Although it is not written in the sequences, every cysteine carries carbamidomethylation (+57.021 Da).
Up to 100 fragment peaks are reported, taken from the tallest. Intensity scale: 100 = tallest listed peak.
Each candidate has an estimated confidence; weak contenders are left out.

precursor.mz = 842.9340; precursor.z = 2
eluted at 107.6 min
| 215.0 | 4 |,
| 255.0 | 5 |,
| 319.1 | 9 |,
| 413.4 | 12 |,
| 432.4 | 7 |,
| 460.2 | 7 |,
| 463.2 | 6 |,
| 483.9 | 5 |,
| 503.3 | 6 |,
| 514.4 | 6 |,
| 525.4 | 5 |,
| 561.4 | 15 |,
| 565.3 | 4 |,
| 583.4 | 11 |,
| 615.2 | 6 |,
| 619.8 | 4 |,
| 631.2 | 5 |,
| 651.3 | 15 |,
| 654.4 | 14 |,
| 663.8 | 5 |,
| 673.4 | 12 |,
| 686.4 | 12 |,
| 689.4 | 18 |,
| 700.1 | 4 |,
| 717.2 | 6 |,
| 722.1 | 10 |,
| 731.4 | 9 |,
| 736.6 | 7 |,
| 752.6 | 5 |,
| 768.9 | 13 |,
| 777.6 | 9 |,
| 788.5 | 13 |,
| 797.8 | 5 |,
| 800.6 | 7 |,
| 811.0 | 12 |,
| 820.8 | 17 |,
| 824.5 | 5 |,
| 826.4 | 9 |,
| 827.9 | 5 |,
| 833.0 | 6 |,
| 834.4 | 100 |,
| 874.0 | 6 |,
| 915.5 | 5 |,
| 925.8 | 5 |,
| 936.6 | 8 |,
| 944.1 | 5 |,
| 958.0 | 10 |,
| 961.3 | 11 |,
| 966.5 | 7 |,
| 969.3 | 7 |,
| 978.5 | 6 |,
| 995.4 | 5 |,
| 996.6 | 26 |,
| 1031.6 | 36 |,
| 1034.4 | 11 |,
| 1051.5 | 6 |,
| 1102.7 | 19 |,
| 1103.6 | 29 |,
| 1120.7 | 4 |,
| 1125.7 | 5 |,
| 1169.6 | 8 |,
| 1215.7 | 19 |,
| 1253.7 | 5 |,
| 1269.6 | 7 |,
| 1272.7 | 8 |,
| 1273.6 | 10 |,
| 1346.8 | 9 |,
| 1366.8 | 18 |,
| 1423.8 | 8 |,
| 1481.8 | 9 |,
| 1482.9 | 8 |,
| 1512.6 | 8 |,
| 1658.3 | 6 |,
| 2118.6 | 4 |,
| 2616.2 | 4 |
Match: IEAVGLADQVQEIDGK
Assignment confidence: high
Close rivals: none
PTMs: none | Monoisotopic mass: 1683.8679 Da | Precursor mass error: -8.6 ppm | Cleavages seen: 12 of 15 | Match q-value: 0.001 | From protein: Uncharacterized protein (dnm_066050, A0A975BS28) | Protein positions: 18-33 | Order taken from the database: I1-E2, D8-Q9, G15-K16
Labelled peaks: 834.4 is precursor-H2O²⁺; 1031.6 is y9; 996.6 is b10; 1102.7 is y10; 1215.7 is y11; 689.4 is y6; 1366.8 is b13; 561.4 is y5; 654.4 is b7; 788.5 is y7; 686.4 is y13²⁺; 413.4 is b4; 583.4 is b6; 722.1 is y14²⁺; 1481.8 is b14; 777.6 is y15-H2O²⁺; 319.1 is y3; 1482.9 is b14 13C; 1272.7 is y12; 432.4 is y4; 978.5 is b10-H2O; 1253.7 is b12; 565.3 is b6-H2O

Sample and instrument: Sample origin: Desulfonema magnum str. Montpellier. Recorded for this sample: material: cells; medium: 3-phenylpropanoate; extract: whole-cell lysate, in-solution tryptic digest (shotgun). Proteins were subjected to digestion with trypsin. Source instrument: Bruker Daltonics amaZon series. Expect fragment mass errors of up to 0.5 m/z.